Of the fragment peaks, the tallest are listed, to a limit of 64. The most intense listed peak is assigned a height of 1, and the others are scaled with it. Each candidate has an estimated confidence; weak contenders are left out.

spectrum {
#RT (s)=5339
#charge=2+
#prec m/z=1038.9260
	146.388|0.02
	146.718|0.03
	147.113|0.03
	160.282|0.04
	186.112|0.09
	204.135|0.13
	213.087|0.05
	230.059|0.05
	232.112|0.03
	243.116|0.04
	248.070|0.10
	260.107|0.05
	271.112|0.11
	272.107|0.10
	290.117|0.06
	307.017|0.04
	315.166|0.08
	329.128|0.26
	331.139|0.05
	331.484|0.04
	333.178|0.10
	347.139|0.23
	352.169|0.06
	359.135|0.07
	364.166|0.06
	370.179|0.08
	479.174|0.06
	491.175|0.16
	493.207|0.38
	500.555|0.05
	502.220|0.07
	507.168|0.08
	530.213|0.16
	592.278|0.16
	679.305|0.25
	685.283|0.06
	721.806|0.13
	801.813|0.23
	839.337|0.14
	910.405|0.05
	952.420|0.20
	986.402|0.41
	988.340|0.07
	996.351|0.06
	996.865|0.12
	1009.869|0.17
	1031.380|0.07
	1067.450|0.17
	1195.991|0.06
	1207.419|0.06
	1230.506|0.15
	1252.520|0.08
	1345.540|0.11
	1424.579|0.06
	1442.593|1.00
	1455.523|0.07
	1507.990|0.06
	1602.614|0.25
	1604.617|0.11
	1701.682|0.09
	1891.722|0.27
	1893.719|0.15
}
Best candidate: KC(+57.02)SVC(+57.02)PDYDLC(+57.02)SVC(+57.02)EGK
Reliability: high
Calculated mass: 2075.8421 Da | Mass error: -2.2 ppm | Explained intensity: 62% | Bond coverage: 14 of 16 | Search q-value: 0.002 | Protein: Sequestosome-1 (SQSTM1, Q13501) | Location: 141-157
Fragment ions: 147.113 y1, 204.135 y2, 213.087 internal PD, 230.059 internal C(+57.02)S-H2O, 232.112 internal VC(+57.02)-CO, 248.070 internal C(+57.02)S, 260.107 internal VC(+57.02), 272.107 b2-NH3, 315.166 y3-H2O, 329.128 internal C(+57.02)SV-H2O, 333.178 y3, 347.139 internal C(+57.02)SV, 359.135 b3-NH3, 491.175 internal PDYD, 493.207 y4, 507.168 internal C(+57.02)SVC(+57.02), 592.278 y5, 679.305 y6, 721.806 y12++, 801.813 y13++, 839.337 y7, 952.420 y8, 1067.450 y9, 1230.506 y10, 1345.540 y11, 1424.579 y12-H2O, 1442.593 y12, 1602.614 y13, 1701.682 y14

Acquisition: The sample was taken from Homo sapiens. Conditions of this sample: material: cell line lysate, R-catcher-enriched proteins; treatment: R-catcher pull-down (N-terminal arginylation binder); extract: whole-protein tryptic digest, high-pH RPLC fractionated; fraction: high-pH fraction 05. Digestion: trypsin. The spectra come from Q Exactive, and fragmentation was by HCD.